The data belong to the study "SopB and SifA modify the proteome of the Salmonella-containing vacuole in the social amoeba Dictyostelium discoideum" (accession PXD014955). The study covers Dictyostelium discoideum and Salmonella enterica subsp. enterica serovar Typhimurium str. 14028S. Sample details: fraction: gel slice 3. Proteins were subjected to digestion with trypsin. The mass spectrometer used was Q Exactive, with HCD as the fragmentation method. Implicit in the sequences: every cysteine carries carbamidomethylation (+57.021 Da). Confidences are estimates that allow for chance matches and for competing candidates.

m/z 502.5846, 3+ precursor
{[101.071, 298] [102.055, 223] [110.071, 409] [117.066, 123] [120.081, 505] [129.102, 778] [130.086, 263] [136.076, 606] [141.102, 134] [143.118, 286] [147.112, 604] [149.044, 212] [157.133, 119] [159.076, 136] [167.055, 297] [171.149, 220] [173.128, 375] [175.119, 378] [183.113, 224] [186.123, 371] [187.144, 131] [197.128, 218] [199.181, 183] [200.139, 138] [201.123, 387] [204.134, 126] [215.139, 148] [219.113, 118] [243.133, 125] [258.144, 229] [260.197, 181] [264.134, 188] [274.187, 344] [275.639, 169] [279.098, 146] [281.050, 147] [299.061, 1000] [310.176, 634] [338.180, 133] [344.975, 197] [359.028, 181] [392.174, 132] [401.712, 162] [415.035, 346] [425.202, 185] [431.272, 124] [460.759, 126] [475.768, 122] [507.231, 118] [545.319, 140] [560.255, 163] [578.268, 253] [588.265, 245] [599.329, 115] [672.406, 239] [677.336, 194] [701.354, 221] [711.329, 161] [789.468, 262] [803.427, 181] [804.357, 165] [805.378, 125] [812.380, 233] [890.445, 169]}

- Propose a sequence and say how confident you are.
  APHNSAVQIYDYK - very high, 99%

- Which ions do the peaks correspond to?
  - imm(Q), 101.07
- imm(H), 110.07
- y1-H2O+, 129.10
- y1-NH3+, 130.09
- imm(Y), 136.08
- a2+, 141.10
- y1+, 147.11
- int. SAV, 258.14
- y2+, 310.18
- y3+, 425.20
- b5+, 507.23
- b6-H2O+, 560.26
- b6+, 578.27
- y4+, 588.27
- b7+, 677.34
- y5+, 701.35
- y6-NH3+, 812.38

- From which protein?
  Major vault protein alpha (mvpA, P34118, Dictyostelium discoideum), residues 447 to 459.

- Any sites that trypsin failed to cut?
  It has none.